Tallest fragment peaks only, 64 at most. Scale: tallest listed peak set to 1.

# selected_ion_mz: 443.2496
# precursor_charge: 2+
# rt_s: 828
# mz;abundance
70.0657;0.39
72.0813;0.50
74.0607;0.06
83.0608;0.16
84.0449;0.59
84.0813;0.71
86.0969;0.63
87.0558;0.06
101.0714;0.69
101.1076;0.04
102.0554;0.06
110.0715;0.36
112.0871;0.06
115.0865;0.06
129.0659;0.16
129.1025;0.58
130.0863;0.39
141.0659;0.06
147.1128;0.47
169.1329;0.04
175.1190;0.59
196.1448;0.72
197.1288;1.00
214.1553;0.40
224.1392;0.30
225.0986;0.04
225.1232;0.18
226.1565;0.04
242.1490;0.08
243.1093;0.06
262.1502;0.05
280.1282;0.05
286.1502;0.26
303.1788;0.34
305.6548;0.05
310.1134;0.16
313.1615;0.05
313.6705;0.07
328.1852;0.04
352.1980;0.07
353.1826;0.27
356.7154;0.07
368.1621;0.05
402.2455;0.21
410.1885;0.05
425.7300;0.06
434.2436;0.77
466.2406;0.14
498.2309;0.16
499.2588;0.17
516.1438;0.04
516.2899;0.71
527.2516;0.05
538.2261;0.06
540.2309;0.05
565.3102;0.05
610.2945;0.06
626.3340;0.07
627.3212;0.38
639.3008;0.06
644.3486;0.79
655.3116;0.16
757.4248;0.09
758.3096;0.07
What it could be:
1. QLQNVQR (confidence 99%)
PTMs: none
Chemical formula: C36H64N14O12
Calculated mass: 884.4828 Da
Matched intensity: 55%
Cleavages seen: 6 of 6
Protein match: Innexin (inx, A0A8S3PV02)
Location: 282-288
Precursor neutral mass: 884.485 Da
Order taken from the database: none
Assignments: 644.35 (y5), 434.24 (precursor-H2O^2), 516.29 (y4), 101.07 (a1), 86.10 (Imm-L/I), 84.04 (Imm-Q-NH3), 175.12 (y1), 72.08 (Imm-V), 214.16 (a2), 627.32 (y5-NH3), 303.18 (y2), 224.14 (b2-H2O), 353.18 (b3-NH3), 286.15 (y2-NH3), 402.25 (y3), 225.12 (b2-NH3), 499.26 (y4-NH3), 466.24 (b4-H2O), 757.42 (y6), 242.15 (b2), 352.20 (b3-H2O), 87.06 (Imm-N), 243.11 (int(QN)), 112.09 (Imm-R-NH3), 565.31 (b5-H2O)

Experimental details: Taxonomy: Mytilus edulis. Enzyme: trypsin. Measurements were performed with Q Exactive as the instrument.